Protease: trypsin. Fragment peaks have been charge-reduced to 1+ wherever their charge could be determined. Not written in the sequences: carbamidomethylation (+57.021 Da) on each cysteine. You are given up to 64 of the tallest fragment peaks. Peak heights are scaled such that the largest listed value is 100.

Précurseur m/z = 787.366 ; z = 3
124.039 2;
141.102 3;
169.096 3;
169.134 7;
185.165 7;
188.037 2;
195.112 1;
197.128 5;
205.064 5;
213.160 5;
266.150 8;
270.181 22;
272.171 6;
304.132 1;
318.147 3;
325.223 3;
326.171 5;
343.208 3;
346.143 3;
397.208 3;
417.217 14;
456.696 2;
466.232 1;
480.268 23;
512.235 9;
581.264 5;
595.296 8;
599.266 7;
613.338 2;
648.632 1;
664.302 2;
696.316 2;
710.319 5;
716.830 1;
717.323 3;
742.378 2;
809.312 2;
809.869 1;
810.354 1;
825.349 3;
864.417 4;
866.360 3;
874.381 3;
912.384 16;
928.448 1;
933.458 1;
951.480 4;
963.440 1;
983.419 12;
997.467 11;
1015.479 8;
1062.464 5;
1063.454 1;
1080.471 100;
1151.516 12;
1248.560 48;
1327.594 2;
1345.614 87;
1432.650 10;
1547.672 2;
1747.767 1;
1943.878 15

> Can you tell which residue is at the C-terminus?
R = arginine.

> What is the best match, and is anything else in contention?
VLGM(ox)PVEADSPPAPASDDDHAPR, 0.99

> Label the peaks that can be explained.
141.10 is internal PA-CO; 169.10 is internal PA; 169.13 is internal PV-CO; 185.17 is a2; 195.11 is internal PP; 197.13 is internal PV; 205.06 is internal GM(ox); 213.16 is b2; 266.15 is internal PPA; 270.18 is b3; 272.17 is y2; 318.15 is internal LGM(ox); 326.17 is internal PVE; 343.21 is y3; 397.21 is internal PVEA; 417.22 is b4; 456.70 is y8²⁺; 480.27 is y4; 512.24 is internal PVEAD; 595.30 is y5; 599.27 is internal PVEADS; 613.34 is b6; 664.30 is y13-H2O²⁺; 710.32 is y6; 716.83 is y14²⁺; 742.38 is b7; 825.35 is y7; 874.38 is y17²⁺; 912.38 is y8; 928.45 is b9; 951.48 is b10-CH4SO; 963.44 is y19-H2O²⁺; 983.42 is y9; 997.47 is b10-H2O; 1015.48 is b10; 1062.46 is y10-H2O; 1063.45 is y10-NH3; 1080.47 is y10; 1151.52 is y11; 1248.56 is y12; 1327.59 is y13-H2O; 1345.61 is y13; 1432.65 is y14; 1547.67 is y15; 1747.77 is y17; 1943.88 is y19

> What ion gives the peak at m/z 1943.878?
The ion at m/z 1943.878 is y19, corresponding to the last 19 residues (PVEADSPPAPASDDDHAPR), charge 1+.

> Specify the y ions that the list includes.
y2, y3, y4, y5, y6, y7, y8, y9, y10, y11, y12, y13, y14, y15, y17 and y19.